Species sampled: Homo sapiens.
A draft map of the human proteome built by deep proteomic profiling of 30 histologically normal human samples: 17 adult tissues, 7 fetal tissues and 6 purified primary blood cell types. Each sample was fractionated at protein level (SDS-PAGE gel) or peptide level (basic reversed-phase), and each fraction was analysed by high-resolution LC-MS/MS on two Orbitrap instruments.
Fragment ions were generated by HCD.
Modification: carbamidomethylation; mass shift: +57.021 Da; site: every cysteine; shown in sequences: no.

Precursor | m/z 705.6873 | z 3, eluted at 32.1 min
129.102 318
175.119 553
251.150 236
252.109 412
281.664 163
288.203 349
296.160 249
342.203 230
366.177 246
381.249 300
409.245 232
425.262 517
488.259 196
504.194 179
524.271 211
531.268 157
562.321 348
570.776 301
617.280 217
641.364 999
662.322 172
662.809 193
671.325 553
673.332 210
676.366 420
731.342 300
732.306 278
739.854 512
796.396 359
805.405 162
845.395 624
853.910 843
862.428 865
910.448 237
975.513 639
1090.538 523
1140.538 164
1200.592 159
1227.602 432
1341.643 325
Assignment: (-17.03)-QALIDLHNHDLGENHHLR (confidence 99%)
Chemical formula: C91H139N31O28
Calculated mass: 2114.0406 Da
Matched intensity: 84%
Bonds covered: 15 of 17
Measured neutral mass: 2114.040 Da
Order taken from the database: Q1-L3
Identified fragments:
175.119  y1 +R
288.203  y2 +L
425.262  y3 +H
562.321  y4 +H
281.664  y4(2+)
676.366  y5 +N
805.405  y6 +E
862.428  y7 +G
975.513  y8 +L
488.259  y8(2+)
1090.538  y9 +D
1227.602  y10 +H
1341.643  y11 +N
671.325  y11(2+)
739.854  y12(2+) +H
796.396  y13(2+) +L
853.910  y14(2+) +D
910.448  y15(2+) +I
296.160  b3 +(-17.03)-QAL
409.245  b4 +I
524.271  b5 +D
1140.538  b10
570.776  b10(2+)
845.395  y7-NH3
662.322  y11-H2O(2+)
662.809  y11-NH3(2+)
731.342  y12-NH3(2+)
381.249  a4
251.150  int LH
252.109  int HN
342.203  int LID
366.177  int DLH
504.194  int HNHD